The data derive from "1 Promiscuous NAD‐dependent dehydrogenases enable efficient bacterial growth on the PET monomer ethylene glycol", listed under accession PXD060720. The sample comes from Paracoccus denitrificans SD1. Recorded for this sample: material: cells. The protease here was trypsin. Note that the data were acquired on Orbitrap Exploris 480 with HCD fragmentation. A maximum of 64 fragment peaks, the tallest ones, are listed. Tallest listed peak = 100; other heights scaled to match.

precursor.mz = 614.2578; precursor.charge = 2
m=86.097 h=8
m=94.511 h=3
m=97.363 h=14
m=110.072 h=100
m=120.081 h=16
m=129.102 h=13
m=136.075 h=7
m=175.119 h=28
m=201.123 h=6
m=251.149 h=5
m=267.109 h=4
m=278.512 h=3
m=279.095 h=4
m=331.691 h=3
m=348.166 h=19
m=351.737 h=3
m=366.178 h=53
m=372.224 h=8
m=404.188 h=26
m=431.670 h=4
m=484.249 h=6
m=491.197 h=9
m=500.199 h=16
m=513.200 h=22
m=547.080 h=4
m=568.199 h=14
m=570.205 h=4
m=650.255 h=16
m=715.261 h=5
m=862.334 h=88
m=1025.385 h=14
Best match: DLHPDMN[+0.9840]GGDR
Conf.: 98%
PTMs: deamidation on N7 | Theoretical neutral mass: 1226.4986 Da | Bonds covered: 5 of 10 | Species: Paracoccus denitrificans | Observed mass: 1226.501 Da | Stretches of unproven order: D1-L2, P4-D5, M6-N7, G8-D10
Fragment ions: 175.12 -> y1 +R | 404.19 -> y4 +GGD | 650.26 -> y6 +MN[+0.9840] | 862.33 -> y8 +PD | 431.67 -> y8²⁺ | 500.20 -> y9²⁺ +H | 366.18 -> b3 +DLH | 491.20 -> y9-H2O²⁺ | 348.17 -> b3-H2O | 201.12 -> a2 | 251.15 -> int. LH | 86.10 -> L/I immonium | 110.07 -> H immonium